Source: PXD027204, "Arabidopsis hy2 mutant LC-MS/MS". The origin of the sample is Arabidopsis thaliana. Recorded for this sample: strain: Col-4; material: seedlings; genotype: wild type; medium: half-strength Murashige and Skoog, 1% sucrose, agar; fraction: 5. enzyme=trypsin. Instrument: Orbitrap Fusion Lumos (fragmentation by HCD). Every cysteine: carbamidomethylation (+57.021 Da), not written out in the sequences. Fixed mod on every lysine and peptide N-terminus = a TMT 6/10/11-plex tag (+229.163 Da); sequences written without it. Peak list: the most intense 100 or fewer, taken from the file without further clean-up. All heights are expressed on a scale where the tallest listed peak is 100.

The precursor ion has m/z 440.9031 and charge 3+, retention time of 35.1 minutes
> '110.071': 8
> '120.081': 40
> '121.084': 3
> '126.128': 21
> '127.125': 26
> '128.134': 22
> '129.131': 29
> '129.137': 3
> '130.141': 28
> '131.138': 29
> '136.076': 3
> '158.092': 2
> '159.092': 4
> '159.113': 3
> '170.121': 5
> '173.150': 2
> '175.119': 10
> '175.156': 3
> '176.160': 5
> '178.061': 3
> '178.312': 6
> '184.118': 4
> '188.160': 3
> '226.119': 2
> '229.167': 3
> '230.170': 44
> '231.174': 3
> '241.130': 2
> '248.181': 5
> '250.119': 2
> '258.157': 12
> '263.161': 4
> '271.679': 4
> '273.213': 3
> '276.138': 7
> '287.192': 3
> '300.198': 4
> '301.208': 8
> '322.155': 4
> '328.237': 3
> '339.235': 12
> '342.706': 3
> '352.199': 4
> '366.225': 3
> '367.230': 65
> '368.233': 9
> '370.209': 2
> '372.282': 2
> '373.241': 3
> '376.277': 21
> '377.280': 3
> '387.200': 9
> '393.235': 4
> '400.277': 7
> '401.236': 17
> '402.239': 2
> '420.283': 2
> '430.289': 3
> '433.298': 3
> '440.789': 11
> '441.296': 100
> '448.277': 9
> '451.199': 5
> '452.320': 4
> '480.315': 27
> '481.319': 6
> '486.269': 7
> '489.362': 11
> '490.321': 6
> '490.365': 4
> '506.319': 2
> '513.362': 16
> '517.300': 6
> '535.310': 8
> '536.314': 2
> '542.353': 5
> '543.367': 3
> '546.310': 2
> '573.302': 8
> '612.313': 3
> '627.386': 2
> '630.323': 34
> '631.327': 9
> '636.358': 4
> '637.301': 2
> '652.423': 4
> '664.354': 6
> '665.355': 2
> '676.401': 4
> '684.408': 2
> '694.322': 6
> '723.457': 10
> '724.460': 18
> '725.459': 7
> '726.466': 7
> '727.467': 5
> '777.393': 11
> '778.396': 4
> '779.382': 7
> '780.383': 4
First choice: HLFGSVEM[+15.9949]R 99%
Mods: oxidation on M8; Elemental formula: C55[13C]4H94N15[15N]O16S; Intensity explained: 55%; Bond coverage: 7 of 8; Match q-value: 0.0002; Neutral mass: 1319.687 Da; Residues the ladder does not order: S5-V6
Interpreted peaks: 175.119 (y1); 322.155 (y2); 451.199 (y3); 637.301 (y5); 694.322 (y6); 367.230 (b1); 184.118 (b1 2+); 480.315 (b2); 627.386 (b3); 684.408 (b4); 342.706 (b4 2+); 158.092 (y1-NH3); 258.157 (y2-CH4SO); 387.200 (y3-CH4SO); 486.269 (y4-CH4SO); 573.302 (y5-CH4SO); 630.323 (y6-CH4SO); 777.393 (y7-CH4SO); 339.235 (a1); 452.320 (a2); 110.071 (immonium H); 120.081 (immonium F); 230.170 (tag ion); 126.128 (reporter ion); 127.125 (reporter ion); 128.134 (reporter ion); 129.131 (reporter ion); 129.137 (reporter ion); 130.141 (reporter ion); 131.138 (reporter ion); 121.084 (immonium F isotope); 231.174 (tag ion isotope); 368.233 (b1 isotope); 481.319 (b2 isotope); 631.327 (y6-CH4SO isotope); 778.396 (y7-CH4SO isotope)